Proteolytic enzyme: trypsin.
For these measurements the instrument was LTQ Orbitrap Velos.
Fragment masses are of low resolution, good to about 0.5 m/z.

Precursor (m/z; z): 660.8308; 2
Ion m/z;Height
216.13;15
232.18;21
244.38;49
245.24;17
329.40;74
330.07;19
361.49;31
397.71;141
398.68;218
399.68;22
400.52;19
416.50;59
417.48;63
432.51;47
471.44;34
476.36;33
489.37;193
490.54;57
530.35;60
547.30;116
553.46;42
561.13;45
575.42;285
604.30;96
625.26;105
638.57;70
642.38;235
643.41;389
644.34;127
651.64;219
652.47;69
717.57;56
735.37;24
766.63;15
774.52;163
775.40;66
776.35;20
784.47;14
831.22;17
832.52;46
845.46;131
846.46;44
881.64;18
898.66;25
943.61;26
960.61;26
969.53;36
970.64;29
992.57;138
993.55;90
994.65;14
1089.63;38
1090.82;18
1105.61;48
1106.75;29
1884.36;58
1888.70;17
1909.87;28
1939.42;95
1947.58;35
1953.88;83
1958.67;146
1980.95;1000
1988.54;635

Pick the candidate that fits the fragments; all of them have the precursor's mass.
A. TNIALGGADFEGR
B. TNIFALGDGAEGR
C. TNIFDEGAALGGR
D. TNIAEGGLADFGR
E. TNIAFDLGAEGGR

B, TNIFALGDGAEGR.

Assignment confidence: firm
Ions assigned:
ion	m/z
b6-NH3	643.41
b6-H2O	642.38
p-H2O²⁺	651.64
y5	489.37
y8	774.52
y10	992.57
y9	845.46
b6-NH3 iso1	644.34
b5	547.30
y6	604.30
y10 iso1	993.55
b3	329.40
y8 iso1	775.40
b5-NH3	530.35
y5 iso1	490.54
b7	717.57
y11	1105.61
y4	432.51
b8	832.52
y9 iso1	846.46
y11²⁺	553.46
b11	1089.63
y5-H2O	471.44
b4	476.36
y3	361.49
y11 iso1	1106.75
b10	960.61
b10-NH3	943.61
y2	232.18
b11 iso1	1090.82
b2	216.13